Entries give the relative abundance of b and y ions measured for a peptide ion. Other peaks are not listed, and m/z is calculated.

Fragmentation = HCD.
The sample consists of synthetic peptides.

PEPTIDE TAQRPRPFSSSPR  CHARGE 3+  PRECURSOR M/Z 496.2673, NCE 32
- (173.092 27) b2
- (175.119 32) y1
- (272.172 11) y2
- (301.151 4) b3
- (355.706 72) b6^2
- (359.204 5) y3
- (389.198 10) y7^2
- (446.236 20) y4
- (457.252 21) b4
- (515.775 100) y9^2
- (521.283 13) b9^2
- (533.268 44) y5
- (564.799 14) b10^2
- (593.826 7) y10^2
- (608.315 74) b11^2
- (656.841 11) b12^2
- (657.855 6) y11^2
- (680.336 13) y6
- (693.373 19) y12^2
- (777.389 58) y7

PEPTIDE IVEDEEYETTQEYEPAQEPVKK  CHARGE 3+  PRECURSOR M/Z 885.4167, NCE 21
- (147.113 1) y1
- (213.160 57) b2
- (275.208 1) y2
- (342.202 8) b3
- (448.764 8) y8^2
- (457.229 5) b4
- (471.329 3) y4
- (513.285 2) y9^2
- (586.272 4) b5
- (594.817 2) y10^2
- (600.372 1) y5
- (659.338 2) y11^2
- (715.314 5) b6
- (723.367 1) y12^2
- (728.430 1) y6
- (773.891 3) y13^2
- (799.467 1) y7
- (824.415 7) y14^2
- (878.378 2) b7
- (888.936 11) y15^2
- (896.520 9) y8
- (970.468 17) y16^2
- (1007.420 2) b8
- (1025.563 2) y9
- (1034.989 13) y17^2
- (1099.510 9) y18^2
- (1108.468 1) b9
- (1157.024 22) y19^2
- (1188.626 2) y10
- (1209.516 1) b10
- (1221.545 100) y20^2
- (1271.079 12) y21^2
- (1317.668 1) y11
- (1337.574 1) b11
- (1466.617 1) b12
- (1629.680 1) b13
- (1647.822 1) y14
- (1758.723 1) b14

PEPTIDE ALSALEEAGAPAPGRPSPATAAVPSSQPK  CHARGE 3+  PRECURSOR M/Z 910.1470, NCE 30
- (147.113 4) y1
- (185.128 15) b2
- (244.166 51) y2
- (272.160 19) b3
- (322.174 1) y6^2
- (343.198 24) b4
- (372.224 3) y3
- (456.282 9) b5
- (459.256 5) y4
- (546.288 1) y5
- (577.314 1) y12^2
- (585.324 7) b6
- (643.341 56) y6
- (669.357 2) y14^2
- (696.367 3) b15^2
- (714.367 6) b7
- (742.409 5) y7
- (747.407 1) y15^2
- (775.918 1) y16^2
- (785.404 4) b8
- (813.446 4) y8
- (824.444 28) y17^2
- (842.425 6) b9
- (859.963 2) y18^2
- (884.484 2) y9
- (908.489 100) y19^2
- (913.463 5) b10
- (944.008 16) y20^2
- (972.518 46) y21^2
- (985.531 2) y10
- (1008.037 26) y22^2
- (1072.558 17) y23^2
- (1081.552 1) b12
- (1137.080 18) y24^2
- (1153.621 1) y12
- (1193.622 6) y25^2
- (1229.140 2) y26^2
- (1272.656 3) y27^2
- (1337.706 3) y14
- (1575.812 1) b17
- (1647.881 1) y17
- (1672.865 1) b18
- (1743.902 1) b19

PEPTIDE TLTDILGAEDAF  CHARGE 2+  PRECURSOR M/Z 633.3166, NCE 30
- (166.086 100) y1
- (215.139 16) b2
- (237.123 20) y2
- (431.214 18) b4
- (544.298 19) b5
- (657.382 9) b6
- (714.403 5) b7
- (722.336 4) y7
- (785.440 5) b8
- (1029.510 6) b10

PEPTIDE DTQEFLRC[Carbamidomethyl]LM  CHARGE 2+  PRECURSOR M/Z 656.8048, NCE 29
- (150.058 48) y1
- (217.082 33) b2
- (263.142 19) y2
- (345.140 22) b3
- (420.217 3) y6^2
- (423.173 16) y3
- (445.722 14) b7^2
- (474.183 49) b4
- (525.737 29) b8^2
- (548.768 15) y8^2
- (579.274 94) y4
- (582.279 7) b9^2
- (599.291 2) y9^2
- (621.251 17) b5
- (692.358 72) y5
- (734.336 7) b6
- (839.427 100) y6
- (890.437 40) b7
- (968.469 87) y7
- (1050.467 42) b8
- (1096.528 22) y8
- (1163.551 22) b9

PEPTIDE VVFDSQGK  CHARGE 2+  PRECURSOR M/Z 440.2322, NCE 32
- (147.113 32) y1
- (199.144 30) b2
- (204.134 19) y2
- (332.193 6) y3
- (419.225 38) y4
- (534.252 22) y5
- (676.330 3) b6
- (681.320 100) y6
- (780.389 17) y7

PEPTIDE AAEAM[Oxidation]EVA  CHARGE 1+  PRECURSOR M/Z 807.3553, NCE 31
- (143.081 34) b2
- (272.124 86) b3
- (318.166 7) y3
- (343.161 82) b4
- (465.201 20) y4
- (490.197 68) b5
- (619.239 100) b6
- (718.308 21) b7

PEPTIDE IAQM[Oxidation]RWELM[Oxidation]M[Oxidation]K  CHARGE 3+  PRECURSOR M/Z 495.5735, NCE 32
- (147.113 30) y1
- (185.128 43) b2
- (294.148 29) y2
- (313.187 10) b3
- (441.184 14) y3
- (460.222 2) b4
- (466.226 6) b7^2
- (513.249 6) y7^2
- (522.768 19) b8^2
- (554.268 20) y4
- (596.286 2) b9^2
- (616.324 3) b5
- (650.796 36) y9^2
- (669.804 2) b10^2
- (683.310 9) y5
- (686.315 100) y10^2
- (931.445 12) b7
- (1044.530 4) b8

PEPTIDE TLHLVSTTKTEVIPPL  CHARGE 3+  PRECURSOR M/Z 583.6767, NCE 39
- (132.102 6) y1
- (215.139 4) b2
- (229.155 100) y2
- (326.207 75) y3
- (352.198 49) b3
- (465.282 19) b4
- (491.290 3) b9^2
- (541.814 2) b10^2
- (564.350 15) b5
- (606.335 6) b11^2
- (651.382 6) b6
- (655.869 3) b12^2
- (752.430 2) b7
- (853.478 3) b8
- (981.573 2) b9
- (1211.663 2) b11
- (1310.731 1) b12

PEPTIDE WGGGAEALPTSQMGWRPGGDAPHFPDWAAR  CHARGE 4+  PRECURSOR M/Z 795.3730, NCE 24
- (175.119 1) y1
- (244.108 5) b2
- (301.130 3) b3
- (358.151 3) b4
- (429.188 7) b5
- (431.714 1) y7^2
- (500.243 3) y8^2
- (503.272 4) y4
- (548.770 3) y9^2
- (558.231 7) b6
- (584.288 12) y10^2
- (618.299 1) y5
- (629.268 6) b7
- (631.636 1) y17^3
- (675.316 1) y18^3
- (715.352 15) y6
- (742.352 14) b8
- (747.013 1) y20^3
- (747.350 4) y14^2
- (773.024 4) b23^3
- (780.696 2) y21^3
- (813.047 100) y22^3
- (822.047 4) b24^3
- (825.400 2) y15^2
- (850.741 22) y23^3
- (862.421 5) y7
- (874.420 17) y24^3
- (892.740 1) b26^3
- (917.435 11) y25^3
- (918.440 8) y16^2
- (940.452 1) b10
- (941.114 3) y26^3
- (946.951 2) y17^2
- (960.121 2) y27^3
- (979.128 6) y28^3
- (998.135 5) y29^3
- (999.480 3) y8
- (1006.458 2) b20^2
- (1012.471 2) y18^2
- (1041.976 1) b21^2
- (1076.500 1) y19^2
- (1120.016 1) y20^2
- (1170.540 1) y21^2
- (1219.066 11) y22^2
- (1275.608 1) y23^2

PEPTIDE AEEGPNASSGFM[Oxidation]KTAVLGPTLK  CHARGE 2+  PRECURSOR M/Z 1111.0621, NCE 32
- (201.087 16) b2
- (260.197 6) y2
- (458.297 45) y4
- (515.319 100) y5
- (598.247 13) b6
- (628.403 67) y6
- (727.471 26) y7
- (798.508 21) y8
- (899.556 19) y9
- (917.990 22) y18^2
- (946.501 31) y19^2
- (1011.022 24) y20^2
- (1465.808 19) y14
- (1552.840 24) y15

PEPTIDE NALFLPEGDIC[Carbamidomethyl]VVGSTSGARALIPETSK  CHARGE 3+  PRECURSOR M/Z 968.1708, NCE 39
- (147.113 8) y1
- (186.087 36) b2
- (234.145 7) y2
- (299.171 100) b3
- (335.193 18) y3
- (446.240 16) b4
- (464.235 4) y4
- (559.324 1) b5
- (561.288 44) y5
- (674.372 3) y6
- (737.897 1) y15^2
- (787.431 1) y16^2
- (916.980 1) y18^2
- (1085.631 1) y10
- (1172.594 2) y23^2
- (1229.685 3) y12
- (1330.733 4) y13
- (1417.765 4) y14
- (1474.786 21) y15
- (1573.854 12) y16
- (1672.923 5) y17
- (1832.953 4) y18

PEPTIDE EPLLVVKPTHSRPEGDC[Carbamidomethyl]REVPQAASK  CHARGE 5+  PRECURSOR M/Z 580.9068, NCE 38
- (147.113 44) y1
- (227.103 2) b2
- (234.145 74) y2
- (301.169 2) y6^2
- (305.182 25) y3
- (376.219 16) y4
- (453.270 1) b12^3
- (453.271 1) b4
- (504.278 2) y5
- (552.339 1) b5
- (567.278 1) y15^3
- (573.290 100) y10^2
- (596.288 5) y16^3
- (601.330 18) y6
- (641.974 9) y17^3
- (659.314 6) y12^2
- (675.657 8) y18^3
- (700.399 3) y7
- (708.008 98) y19^3
- (750.706 24) y20^3
- (767.399 2) b20^3
- (772.362 5) y14^2
- (783.729 9) y21^3
- (799.750 2) b21^3
- (816.752 2) y22^3
- (893.929 2) y16^2
- (962.458 3) y17^2
- (1012.982 3) y18^2
- (1061.508 18) y19^2
- (1145.573 2) y10

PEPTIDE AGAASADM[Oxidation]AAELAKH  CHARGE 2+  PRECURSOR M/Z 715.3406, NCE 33
- (129.066 16) b2
- (156.077 100) y1
- (200.103 91) b3
- (271.140 26) b4
- (284.172 23) y2
- (355.209 24) y3
- (358.172 15) b5
- (429.209 5) b6
- (443.726 5) y8^2
- (468.293 17) y4
- (501.240 9) y9^2
- (536.758 8) y10^2
- (544.236 7) b7
- (580.274 26) y11^2
- (597.336 14) y5
- (615.793 17) y12^2
- (651.311 8) y13^2
- (668.373 20) y6
- (679.822 6) y14^2
- (691.272 4) b8
- (739.410 18) y7
- (762.309 4) b9
- (833.346 3) b10
- (886.445 14) y8
- (962.388 4) b11
- (1001.472 22) y9
- (1072.509 19) y10
- (1075.472 2) b12
- (1146.510 1) b13
- (1159.541 25) y11
- (1230.578 4) y12
- (1301.615 1) y13